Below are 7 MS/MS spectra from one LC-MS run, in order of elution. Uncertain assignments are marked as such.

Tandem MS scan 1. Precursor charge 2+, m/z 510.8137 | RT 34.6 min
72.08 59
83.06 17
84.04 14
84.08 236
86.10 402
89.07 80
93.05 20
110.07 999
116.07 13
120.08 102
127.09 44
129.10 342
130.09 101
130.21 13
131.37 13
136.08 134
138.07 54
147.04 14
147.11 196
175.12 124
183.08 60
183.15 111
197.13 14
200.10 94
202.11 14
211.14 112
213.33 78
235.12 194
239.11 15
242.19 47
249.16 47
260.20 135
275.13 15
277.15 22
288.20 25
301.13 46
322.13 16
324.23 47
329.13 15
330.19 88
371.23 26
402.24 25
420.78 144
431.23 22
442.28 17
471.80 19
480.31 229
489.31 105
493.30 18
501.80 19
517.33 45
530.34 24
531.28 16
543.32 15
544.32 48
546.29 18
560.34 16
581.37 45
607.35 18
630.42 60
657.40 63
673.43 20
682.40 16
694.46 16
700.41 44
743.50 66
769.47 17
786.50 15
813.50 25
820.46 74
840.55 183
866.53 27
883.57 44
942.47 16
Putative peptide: HPLIK[Carbamyl]ELK (probable)
Labelled peaks: 84.04 E-H2O immonium, 84.08 K-NH3 immonium, 86.10 L/I immonium, 110.07 H immonium, 129.10 y1-H2O, 130.09 y1-NH3, 147.11 y1, 183.15 PL-CO internal, 211.14 PL internal, 235.12 b2, 242.19 y2-H2O, 260.20 y2, 324.23 PLI internal, 330.19 b3-H2O, 371.23 y3-H2O, 442.28 y7 2+, 501.80 precursor-H2O 2+, 543.32 y4-NH3, 560.34 y4, 673.43 y5, 769.47 y6-NH3, 786.50 y6, 866.53 y7-NH3, 883.57 y7

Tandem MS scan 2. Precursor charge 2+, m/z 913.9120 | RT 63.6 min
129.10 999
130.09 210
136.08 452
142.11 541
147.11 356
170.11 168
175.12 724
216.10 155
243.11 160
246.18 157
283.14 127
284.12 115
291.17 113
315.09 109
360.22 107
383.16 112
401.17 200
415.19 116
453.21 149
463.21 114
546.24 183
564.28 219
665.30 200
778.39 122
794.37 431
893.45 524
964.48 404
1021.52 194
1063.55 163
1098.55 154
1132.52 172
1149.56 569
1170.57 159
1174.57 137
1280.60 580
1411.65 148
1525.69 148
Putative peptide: ATQNMMQQVTENFQR with an M+1 precursor (probable)
Labelled peaks: 175.12 y1, 243.11 QN internal, 283.14 b3-H2O, 284.12 b3-NH3, 415.19 b4, 546.24 b5, 564.28 y4, 794.37 y6, 893.45 y7, 1021.52 y8, 1132.52 y9-NH3, 1149.56 y9, 1280.60 y10, 1411.65 y11, 1525.69 y12

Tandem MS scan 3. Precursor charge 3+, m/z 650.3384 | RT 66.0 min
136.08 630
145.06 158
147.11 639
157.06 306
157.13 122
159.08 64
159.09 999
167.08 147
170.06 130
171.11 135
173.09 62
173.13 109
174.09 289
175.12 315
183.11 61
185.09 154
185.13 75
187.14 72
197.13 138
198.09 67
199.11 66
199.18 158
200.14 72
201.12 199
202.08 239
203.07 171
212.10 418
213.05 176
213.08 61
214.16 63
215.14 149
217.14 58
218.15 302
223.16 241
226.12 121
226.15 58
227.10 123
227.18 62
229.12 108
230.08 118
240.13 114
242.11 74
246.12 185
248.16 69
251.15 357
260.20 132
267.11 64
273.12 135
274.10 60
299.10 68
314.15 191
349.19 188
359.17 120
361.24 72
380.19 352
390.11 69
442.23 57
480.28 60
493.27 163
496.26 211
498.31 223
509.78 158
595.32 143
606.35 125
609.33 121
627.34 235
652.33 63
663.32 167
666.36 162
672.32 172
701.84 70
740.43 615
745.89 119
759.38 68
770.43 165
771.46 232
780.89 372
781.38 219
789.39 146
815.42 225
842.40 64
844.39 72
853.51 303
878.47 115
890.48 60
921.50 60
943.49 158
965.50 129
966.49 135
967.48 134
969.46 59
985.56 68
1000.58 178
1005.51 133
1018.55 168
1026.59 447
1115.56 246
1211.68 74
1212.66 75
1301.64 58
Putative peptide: DNC[Carbamidomethyl]LIPTKDAPELGYIK with an M+2 precursor (uncertain)
Labelled peaks: 136.08 Y immonium, 147.11 y1, 202.08 a2, 213.05 b2-NH3, 230.08 b2, 260.20 y2, 390.11 b3, 480.28 y4, 609.33 y11-NH3 2+, 666.36 y12 2+, 770.43 y14-H2O 2+, 844.39 b15 2+, 890.48 y8, 1005.51 y9

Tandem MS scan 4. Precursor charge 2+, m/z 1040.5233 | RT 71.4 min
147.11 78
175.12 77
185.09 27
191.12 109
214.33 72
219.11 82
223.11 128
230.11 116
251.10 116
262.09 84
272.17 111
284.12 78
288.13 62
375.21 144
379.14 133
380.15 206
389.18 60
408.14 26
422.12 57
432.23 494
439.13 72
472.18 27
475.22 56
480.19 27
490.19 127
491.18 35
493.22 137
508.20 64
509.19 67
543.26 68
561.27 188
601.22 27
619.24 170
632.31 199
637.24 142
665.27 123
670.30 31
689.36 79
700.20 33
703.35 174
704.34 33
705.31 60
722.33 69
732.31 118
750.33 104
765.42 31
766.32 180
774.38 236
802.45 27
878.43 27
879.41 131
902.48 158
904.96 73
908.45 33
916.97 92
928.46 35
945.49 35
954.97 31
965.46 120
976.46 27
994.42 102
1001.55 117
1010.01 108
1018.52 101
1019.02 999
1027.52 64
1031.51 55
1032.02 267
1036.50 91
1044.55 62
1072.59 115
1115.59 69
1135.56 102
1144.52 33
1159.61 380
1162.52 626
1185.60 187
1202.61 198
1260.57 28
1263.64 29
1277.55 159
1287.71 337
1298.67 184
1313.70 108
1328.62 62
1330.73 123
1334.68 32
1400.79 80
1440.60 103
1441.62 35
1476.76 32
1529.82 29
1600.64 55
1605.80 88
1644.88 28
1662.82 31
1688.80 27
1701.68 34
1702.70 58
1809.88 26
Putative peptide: GATYDEIKSAVK[Carbamyl]AAAEGPMK (probable)
Labelled peaks: 147.11 y1, 230.11 b3, 284.12 EGP internal, 375.21 y3, 380.15 TYD internal, 408.14 YDE internal, 432.23 y4, 490.19 b5-H2O, 508.20 b5, 509.19 TYDE internal, 543.26 y5-H2O, 561.27 y5, 619.24 b6-H2O, 632.31 y6, 637.24 b6, 689.36 b13 2+, 703.35 y7, 722.33 a7, 732.31 b7-H2O, 750.33 b7, 774.38 y8, 878.43 b8, 916.97 y17-H2O 2+, 928.46 y9-NH3, 945.49 y9, 965.46 b9, 1027.52 y10-NH3, 1031.51 precursor-H2O 2+, 1032.02 precursor-NH3 2+, 1036.50 b10, 1044.55 y10, 1115.59 y11, 1135.56 b11, 1185.60 y12-NH3, 1202.61 y12, 1313.70 y13-NH3, 1330.73 y13, 1688.80 b17-NH3

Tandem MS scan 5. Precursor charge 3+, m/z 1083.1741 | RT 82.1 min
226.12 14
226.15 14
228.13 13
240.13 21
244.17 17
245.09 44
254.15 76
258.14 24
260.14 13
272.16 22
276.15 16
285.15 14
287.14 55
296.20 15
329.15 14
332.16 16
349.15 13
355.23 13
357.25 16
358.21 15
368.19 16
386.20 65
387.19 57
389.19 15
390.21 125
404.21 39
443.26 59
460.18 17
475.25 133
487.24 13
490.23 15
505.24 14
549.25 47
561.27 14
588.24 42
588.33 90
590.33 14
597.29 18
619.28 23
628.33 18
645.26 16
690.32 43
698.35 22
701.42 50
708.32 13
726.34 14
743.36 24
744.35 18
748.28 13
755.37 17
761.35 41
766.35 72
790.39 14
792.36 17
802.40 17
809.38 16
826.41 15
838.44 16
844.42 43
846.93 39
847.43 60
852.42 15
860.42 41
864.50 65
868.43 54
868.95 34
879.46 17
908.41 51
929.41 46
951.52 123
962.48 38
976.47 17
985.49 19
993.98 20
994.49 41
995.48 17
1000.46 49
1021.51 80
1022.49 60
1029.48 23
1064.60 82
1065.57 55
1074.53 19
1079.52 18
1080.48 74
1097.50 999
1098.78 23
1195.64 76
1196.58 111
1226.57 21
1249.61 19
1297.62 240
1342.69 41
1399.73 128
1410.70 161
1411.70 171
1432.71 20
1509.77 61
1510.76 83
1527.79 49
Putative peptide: ASLIDNETQGAC[Carbamidomethyl]PM[Oxidation]SQQGFMLSYILAQEK with an M+1 precursor (probable); else ASLIDNETQGAC[Carbamidomethyl]PM[Oxidation]SQ[Deamidated]QGFMLSYILAQEK (outside chance)
The extra dalton could be deamidation or an isotope peak.
Labelled peaks (first sequence): 244.17 a3, 254.15 b3-H2O, 258.14 y2-H2O, 272.16 b3, 276.15 y2, 287.14 TQG internal, 329.15 AQE internal, 332.16 MLS internal, 386.20 y3-H2O, 387.19 y3-NH3, 404.21 y3, 460.18 PM[Oxidation]SQ internal, 475.25 y4, 588.24 PM[Oxidation]SQQ internal, 588.33 y5, 597.29 b6-NH3, 645.26 PM[Oxidation]SQQG internal, 701.42 y6, 726.34 b7-NH3, 743.36 b7, 864.50 y7, 951.52 y8, 985.49 y17-NH3 2+, 993.98 y17 2+, 1029.48 b10, 1064.60 y9, 1195.64 y10, 1342.69 y11, 1399.73 y12, 1509.77 y13-H2O, 1510.76 y13-NH3, 1527.79 y13

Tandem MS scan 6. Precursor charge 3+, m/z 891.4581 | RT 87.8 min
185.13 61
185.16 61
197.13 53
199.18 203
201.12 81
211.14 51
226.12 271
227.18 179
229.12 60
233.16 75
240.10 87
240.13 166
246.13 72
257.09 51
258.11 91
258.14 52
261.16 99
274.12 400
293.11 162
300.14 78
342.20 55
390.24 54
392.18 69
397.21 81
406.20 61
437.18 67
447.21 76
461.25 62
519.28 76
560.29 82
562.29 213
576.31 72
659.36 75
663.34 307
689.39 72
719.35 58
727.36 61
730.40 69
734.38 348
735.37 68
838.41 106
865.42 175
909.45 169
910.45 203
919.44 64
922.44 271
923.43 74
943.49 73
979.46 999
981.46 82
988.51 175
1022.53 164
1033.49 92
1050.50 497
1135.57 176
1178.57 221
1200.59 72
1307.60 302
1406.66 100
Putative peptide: LLYEVAPM[Oxidation]AFLVEQAGGMATTGTQR with an M+2 precursor (probable)
Labelled peaks: 199.18 a2, 201.12 EV-CO internal, 227.18 b2, 229.12 EV internal, 233.16 FL-CO internal, 240.10 EQ-H2O internal, 258.11 EQ internal, 261.16 FL internal, 293.11 YE internal, 342.20 LVE internal, 390.24 b3, 392.18 YEV internal, 397.21 EVAP internal, 406.20 LYE internal, 461.25 y4, 519.28 b4, 562.29 y5, 663.34 y6, 689.39 b6, 734.38 y7, 865.42 y8, 922.44 y9, 979.46 y10, 1033.49 y11-NH3, 1050.50 y11, 1178.57 y12, 1307.60 y13, 1406.66 y14

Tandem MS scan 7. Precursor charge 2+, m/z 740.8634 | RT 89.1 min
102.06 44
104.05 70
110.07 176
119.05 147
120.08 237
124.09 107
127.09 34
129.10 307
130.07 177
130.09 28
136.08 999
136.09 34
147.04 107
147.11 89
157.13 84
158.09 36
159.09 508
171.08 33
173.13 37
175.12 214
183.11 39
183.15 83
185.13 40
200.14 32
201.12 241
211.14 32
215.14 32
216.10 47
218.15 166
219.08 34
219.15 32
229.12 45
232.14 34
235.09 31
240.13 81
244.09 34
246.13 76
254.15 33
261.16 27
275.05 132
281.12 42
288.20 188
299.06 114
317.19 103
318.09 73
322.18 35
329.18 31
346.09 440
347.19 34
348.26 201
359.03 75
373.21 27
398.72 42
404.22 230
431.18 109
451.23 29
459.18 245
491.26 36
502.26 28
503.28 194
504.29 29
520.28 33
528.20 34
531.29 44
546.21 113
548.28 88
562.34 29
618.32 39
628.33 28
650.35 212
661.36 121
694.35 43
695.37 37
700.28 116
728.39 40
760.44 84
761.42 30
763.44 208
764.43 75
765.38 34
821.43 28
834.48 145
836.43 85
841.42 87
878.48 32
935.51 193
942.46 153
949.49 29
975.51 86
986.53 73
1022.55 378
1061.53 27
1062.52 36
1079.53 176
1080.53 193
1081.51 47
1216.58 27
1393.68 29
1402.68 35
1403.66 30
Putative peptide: C[Pyro-carbamidomethyl]MALSTALFVGEAK (favoured)
Labelled peaks: 102.06 E immonium, 104.05 M immonium, 120.08 F immonium, 129.10 y1-H2O, 130.09 y1-NH3, 147.11 y1, 200.14 y2-H2O, 201.12 y2-NH3, 218.15 y2, 275.05 b2, 318.09 a3, 329.18 y3-H2O, 346.09 b3, 347.19 y3, 373.21 y7-H2O 2+, 404.22 y4, 431.18 a4, 459.18 b4, 503.28 y5, 528.20 b5-H2O, 546.21 b5, 650.35 y6, 700.28 b7-H2O, 763.44 y7, 834.48 y8, 935.51 y9, 1022.55 y10

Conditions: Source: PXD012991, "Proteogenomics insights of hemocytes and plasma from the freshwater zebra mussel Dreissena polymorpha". Sample source (organism): Dreissena polymorpha. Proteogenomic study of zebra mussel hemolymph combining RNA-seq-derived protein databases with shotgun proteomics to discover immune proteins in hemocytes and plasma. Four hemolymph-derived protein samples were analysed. Peptides were produced with trypsin as the protease. Instrument of acquisition: Q Exactive.